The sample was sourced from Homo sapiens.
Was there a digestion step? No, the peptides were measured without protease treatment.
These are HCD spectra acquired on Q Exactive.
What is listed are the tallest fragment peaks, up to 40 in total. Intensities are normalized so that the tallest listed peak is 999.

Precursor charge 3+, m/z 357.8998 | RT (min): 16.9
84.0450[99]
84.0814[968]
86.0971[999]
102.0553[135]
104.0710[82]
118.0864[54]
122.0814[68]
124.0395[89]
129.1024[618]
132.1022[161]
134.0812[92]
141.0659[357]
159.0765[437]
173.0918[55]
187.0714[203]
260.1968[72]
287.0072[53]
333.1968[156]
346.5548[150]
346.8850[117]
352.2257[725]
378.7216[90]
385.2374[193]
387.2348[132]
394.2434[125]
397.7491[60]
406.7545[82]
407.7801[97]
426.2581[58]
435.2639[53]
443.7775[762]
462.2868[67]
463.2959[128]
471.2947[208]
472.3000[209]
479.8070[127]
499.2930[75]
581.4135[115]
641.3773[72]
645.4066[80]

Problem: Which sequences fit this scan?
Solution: KEANKKLKL - 95%

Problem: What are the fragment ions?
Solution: y1 132.1022; y2 260.1968; y7^2 407.7801; y8^2 472.3000; b7^2 406.7545; y8-H2O^2 463.2959; b7-H2O^2 397.7491; b8-NH3^2 462.2868; precursor-NH3^3 352.2257; E-H2O immonium 84.0450; K-NH3 immonium 84.0814; L/I immonium 86.0971; E immonium 102.0553